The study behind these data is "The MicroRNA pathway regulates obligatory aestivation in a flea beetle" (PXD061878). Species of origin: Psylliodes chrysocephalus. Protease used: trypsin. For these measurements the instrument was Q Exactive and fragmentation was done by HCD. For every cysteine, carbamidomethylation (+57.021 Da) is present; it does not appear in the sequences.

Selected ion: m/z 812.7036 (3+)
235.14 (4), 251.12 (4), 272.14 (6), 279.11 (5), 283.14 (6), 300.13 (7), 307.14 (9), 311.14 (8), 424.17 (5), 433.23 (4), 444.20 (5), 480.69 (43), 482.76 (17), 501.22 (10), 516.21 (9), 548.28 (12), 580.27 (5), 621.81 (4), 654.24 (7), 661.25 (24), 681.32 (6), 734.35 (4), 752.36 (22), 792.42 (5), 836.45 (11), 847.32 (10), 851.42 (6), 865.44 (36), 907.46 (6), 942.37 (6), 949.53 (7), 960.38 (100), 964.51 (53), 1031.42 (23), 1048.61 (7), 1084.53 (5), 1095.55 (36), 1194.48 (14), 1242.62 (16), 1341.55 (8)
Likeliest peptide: IAEHETALVMFYAPW[Oxidation]CGHCK
Estimated confidence: weak, 55%
Could also be: IAEHETALVMFYAP[Oxidation]WCGHCK (weak, 45%)
Explained peaks (best match): 307.14 y2; 444.20 y3; 501.22 y4; 661.25 y5; 960.38 y7; 480.69 y7^2+; 1031.42 y8; 516.21 y8^2+; 1194.48 y9; 1341.55 y10; 580.27 b5; 681.32 b6; 752.36 b7; 865.44 b8; 433.23 b8^2+; 964.51 b9; 482.76 b9^2+; 1095.55 b10; 548.28 b10^2+; 1242.62 b11; 621.81 b11^2+; 734.35 b7-H2O; 251.12 int(MF-CO); 272.14 int(PW[Oxidation]-CO); 279.11 int(MF); 283.14 int(FY-CO); 300.13 int(PW[Oxidation]); 311.14 int(FY); 654.24 int(PW[Oxidation]CGH)